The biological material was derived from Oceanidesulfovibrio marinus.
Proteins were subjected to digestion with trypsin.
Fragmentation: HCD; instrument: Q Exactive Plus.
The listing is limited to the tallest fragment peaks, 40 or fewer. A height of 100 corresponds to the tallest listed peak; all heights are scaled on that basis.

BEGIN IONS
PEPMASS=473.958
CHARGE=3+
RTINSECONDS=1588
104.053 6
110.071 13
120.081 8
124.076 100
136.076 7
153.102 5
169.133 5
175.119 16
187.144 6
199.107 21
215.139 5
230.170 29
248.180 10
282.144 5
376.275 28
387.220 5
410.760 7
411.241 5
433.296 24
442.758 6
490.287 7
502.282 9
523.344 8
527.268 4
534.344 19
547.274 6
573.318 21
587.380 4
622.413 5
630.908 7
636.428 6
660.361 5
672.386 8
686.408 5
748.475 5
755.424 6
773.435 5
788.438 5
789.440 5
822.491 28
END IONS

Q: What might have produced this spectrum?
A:
#1 (tmt)-SANAVTLTGK(tmt) 0.99

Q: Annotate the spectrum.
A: y1+ at 376.28, y2+ at 433.30, y3+ at 534.34, y5+ at 748.48, b3+ at 502.28, b4+ at 573.32, b5+ at 672.39, b6+ at 773.44, b6-H2O+ at 755.42, whole tag at 230.17

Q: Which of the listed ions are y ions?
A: y1, y2, y3 and y5.

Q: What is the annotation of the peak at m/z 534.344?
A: Ion: y3+. m/z: 534.344. Corresponds to the last 3 residues (TGK), charge 1+.

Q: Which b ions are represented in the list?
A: b3, b4, b5 and b6.